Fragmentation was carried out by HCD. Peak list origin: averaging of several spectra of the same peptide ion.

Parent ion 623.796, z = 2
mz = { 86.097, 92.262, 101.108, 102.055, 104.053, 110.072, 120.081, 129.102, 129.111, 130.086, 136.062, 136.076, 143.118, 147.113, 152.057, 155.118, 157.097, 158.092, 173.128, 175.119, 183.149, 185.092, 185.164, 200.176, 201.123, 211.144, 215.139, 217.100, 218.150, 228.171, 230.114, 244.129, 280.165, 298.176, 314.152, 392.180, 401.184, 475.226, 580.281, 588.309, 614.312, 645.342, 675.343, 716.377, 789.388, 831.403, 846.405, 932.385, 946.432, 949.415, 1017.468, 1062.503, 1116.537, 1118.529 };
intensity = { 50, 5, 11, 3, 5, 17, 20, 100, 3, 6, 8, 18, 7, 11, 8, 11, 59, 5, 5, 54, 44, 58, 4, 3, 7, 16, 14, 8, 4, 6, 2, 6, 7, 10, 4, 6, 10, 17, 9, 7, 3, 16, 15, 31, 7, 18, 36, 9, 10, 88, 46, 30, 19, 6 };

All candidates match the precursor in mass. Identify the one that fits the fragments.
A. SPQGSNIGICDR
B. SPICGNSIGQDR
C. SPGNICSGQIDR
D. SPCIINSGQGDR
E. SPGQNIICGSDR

B
Matched fragment ions of the b and y series: 4 for A, 12 for B, 6 for C, 7 for D and 4 for E.

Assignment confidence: 0.99
Ions assigned:
175.119	y1
475.226	y4
588.309	y5
675.343	y6
789.388	y7
846.405	y8
949.415	y9
1062.503	y10
580.281	y11²⁺
185.092	b2
298.176	b3
401.184	b4
158.092	y1-NH3
932.385	y9-NH3
280.165	b3-H2O
157.097	a2
173.128	int. SI-CO
183.149	int. PI-CO
201.123	int. SI
211.144	int. PI
217.100	int. IC
314.152	int. PIC
86.097	Imm-L/I
129.111	Imm-R